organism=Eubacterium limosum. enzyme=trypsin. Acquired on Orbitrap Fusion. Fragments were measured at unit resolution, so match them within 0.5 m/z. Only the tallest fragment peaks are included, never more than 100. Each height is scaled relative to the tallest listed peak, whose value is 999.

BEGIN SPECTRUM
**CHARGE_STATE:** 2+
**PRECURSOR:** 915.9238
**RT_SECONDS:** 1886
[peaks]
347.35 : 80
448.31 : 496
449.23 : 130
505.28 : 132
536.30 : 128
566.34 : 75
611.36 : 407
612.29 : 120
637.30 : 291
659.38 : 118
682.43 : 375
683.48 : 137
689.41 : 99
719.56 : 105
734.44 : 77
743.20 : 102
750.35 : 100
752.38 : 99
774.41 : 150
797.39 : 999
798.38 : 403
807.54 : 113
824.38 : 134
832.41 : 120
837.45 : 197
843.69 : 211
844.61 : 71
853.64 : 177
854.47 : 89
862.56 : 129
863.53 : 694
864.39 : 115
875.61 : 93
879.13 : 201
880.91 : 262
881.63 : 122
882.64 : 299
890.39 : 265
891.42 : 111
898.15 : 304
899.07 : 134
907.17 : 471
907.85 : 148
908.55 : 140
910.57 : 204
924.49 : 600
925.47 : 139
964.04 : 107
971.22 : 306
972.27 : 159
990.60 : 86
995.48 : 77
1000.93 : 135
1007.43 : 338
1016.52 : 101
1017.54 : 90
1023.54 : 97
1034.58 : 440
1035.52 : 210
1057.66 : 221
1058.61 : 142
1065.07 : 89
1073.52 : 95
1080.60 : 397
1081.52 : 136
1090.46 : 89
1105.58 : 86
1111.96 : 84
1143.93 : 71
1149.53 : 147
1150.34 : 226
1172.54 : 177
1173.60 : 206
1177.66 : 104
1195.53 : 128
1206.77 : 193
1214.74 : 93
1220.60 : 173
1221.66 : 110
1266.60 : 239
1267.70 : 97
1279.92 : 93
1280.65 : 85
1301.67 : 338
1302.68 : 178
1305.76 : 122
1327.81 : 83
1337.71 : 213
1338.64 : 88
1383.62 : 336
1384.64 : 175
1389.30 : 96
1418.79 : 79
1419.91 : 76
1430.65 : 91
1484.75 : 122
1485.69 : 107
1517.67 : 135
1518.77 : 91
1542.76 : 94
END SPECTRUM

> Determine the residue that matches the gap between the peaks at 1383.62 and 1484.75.
Here the gap is 101.13, a match for threonine (T) with its residue mass of 101.05.

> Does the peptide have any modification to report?
No, there is none to report.

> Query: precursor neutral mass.
It is 1829.833 Da, since (m/z − 1.00728) × 2 gives that value.

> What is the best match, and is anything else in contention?
IAESEEDFIDAYTTAR
Confidence: very high

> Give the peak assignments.
347.35	y3
448.31	y4
611.36	y5
682.43	y6
797.39	y7
910.57	y8
1057.66	y9
1172.54	y10
1301.67	y11
1430.65	y12
1517.67	y13
659.38	b6
774.41	b7
1034.58	b9
1149.53	b10
1220.60	b11
1383.62	b12
1484.75	b13
1016.52	b9-H2O
907.17	p-H2O 2+
449.23	y4 isotope
612.29	y5 isotope
683.48	y6 isotope
798.38	y7 isotope
1035.52	b9 isotope
1058.61	y9 isotope
1221.66	b11 isotope
1302.68	y11 isotope
1384.64	b12 isotope
1485.69	b13 isotope
1518.77	y13 isotope

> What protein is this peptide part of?
Biotin carboxylase (accC, A0ABT5UJ75), residues 169 to 184 (other genes whose proteins hold it: 1).

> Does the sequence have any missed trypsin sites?
No.